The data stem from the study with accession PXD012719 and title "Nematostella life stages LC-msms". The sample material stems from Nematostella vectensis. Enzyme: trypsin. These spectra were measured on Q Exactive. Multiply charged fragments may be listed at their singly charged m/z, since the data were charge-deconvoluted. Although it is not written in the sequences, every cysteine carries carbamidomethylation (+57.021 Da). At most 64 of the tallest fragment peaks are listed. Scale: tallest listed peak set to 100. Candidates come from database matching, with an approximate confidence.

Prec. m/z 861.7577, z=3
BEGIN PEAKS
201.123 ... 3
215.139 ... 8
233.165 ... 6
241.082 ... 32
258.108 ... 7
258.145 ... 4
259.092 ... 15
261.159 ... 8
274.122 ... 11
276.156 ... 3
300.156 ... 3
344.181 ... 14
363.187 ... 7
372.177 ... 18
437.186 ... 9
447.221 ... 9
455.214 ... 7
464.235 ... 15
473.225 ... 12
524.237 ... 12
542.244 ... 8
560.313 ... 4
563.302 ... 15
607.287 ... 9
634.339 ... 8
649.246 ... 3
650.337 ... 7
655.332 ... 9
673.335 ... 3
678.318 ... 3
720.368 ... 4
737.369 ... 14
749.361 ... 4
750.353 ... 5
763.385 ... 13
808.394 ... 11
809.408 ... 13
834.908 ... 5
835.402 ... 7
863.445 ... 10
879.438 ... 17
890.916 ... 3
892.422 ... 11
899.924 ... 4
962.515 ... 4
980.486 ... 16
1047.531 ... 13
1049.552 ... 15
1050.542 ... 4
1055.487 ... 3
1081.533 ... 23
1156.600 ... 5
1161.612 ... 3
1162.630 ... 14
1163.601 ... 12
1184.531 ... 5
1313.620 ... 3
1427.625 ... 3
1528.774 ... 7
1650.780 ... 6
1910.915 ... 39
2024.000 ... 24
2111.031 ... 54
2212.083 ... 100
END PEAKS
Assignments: 276.156: y(2) +EK; 363.187: y(3) +S; 464.235: y(4) +T; 563.302: y(5) +V; 634.339: y(6) +A; 763.385: y(7) +E; 892.422: y(8) +E; 1055.487: y(9) +Y; 1184.531: y(10) +E; 834.908: y(14)++; 1910.915: y(16) +IE; 2024.000: y(17) +I; 2111.031: y(18) +S; 2212.083: y(19) +T; 259.092: b(2) +[+42.0106]-SE; 372.177: b(3) +I; 473.225: b(4) +T; 673.335: b(6) +SI; 1156.600: b(10); 1528.774: b(13) +DKE; 258.145: y(2)-H2O; 1650.780: y(14)-H2O; 890.916: y(15)-NH3++; 241.082: b(2)-H2O; 455.214: b(4)-H2O; 542.244: b(5)-H2O; 655.332: b(6)-H2O; 344.181: a(3); 201.123: internal-SI; 215.139: internal-IT; 258.108: internal-EQ; 300.156: internal-EAV; 835.402: y(14)++ M+1
Sequence: [+42.0106]-SEITSIIEQLDKEYEEAVTSEK
Match confidence: 99%
Mods: acetylation on the N-terminus
Intensity explained: 64%
Backbone bonds with an ion: 16 of 21
Protein: Regulator of microtubule dynamics protein 1 (NEMVEDRAFT_v1g172689, A7SP21)
Observed mass: 2582.251 Da
Order not shown by the fragments: S1-E2, I7-E8, Q9-L10, D11-K12, E21-K22